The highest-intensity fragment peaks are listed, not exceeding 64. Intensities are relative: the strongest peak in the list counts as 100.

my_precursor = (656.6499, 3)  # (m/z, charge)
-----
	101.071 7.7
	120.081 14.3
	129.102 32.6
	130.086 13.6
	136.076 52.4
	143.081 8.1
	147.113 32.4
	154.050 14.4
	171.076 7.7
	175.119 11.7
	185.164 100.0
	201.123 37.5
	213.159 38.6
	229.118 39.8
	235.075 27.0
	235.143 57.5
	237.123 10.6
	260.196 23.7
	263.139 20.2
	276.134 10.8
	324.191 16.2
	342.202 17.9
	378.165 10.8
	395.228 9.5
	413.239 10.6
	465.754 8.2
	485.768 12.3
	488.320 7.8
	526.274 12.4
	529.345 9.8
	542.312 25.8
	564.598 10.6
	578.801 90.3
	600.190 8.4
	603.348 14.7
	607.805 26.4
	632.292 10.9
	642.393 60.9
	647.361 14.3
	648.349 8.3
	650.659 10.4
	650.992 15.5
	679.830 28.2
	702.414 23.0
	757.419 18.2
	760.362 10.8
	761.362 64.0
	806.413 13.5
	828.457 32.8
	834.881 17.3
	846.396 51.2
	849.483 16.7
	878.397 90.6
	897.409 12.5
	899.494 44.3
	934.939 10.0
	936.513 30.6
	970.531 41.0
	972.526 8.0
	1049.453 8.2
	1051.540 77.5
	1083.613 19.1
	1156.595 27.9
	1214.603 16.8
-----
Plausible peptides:
- VLSM[Oxidation]YSDPEQREQEIK | 0.99
Modified residues: oxidation on M4 | Elemental formula: C83H134N22O31S | Precursor error: -1.4 ppm | Explained intensity: 42% | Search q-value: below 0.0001 | Observed mass: 1966.928 Da
Peak annotations:
101.07 → immonium Q
129.10 → y1-H2O+
130.09 → y1-NH3+
136.08 → immonium Y
147.11 → y1+
185.16 → a2+
213.16 → b2+
260.20 → y2+
465.75 → y7++
578.80 → y9++
679.83 → y11++
761.36 → y12++
834.88 → y13++
846.40 → y14-CH4SO++
878.40 → y14++
934.94 → y15++
1156.60 → y9+
Probable second peptide in the scan: VYDSFVDVNKK, 2+, precursor 657.34. Ions: b2+ 263.14, b3+ 378.17, y4+ 488.32, y5+ 603.35, y6+ 702.41, y7+ 849.48, y8+ 936.51, y9+ 1051.54, y10+ 1214.60

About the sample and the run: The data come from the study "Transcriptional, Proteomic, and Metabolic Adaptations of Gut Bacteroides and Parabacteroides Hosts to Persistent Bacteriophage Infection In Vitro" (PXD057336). Protease: trypsin. Acquired on Orbitrap Exploris 480 with HCD.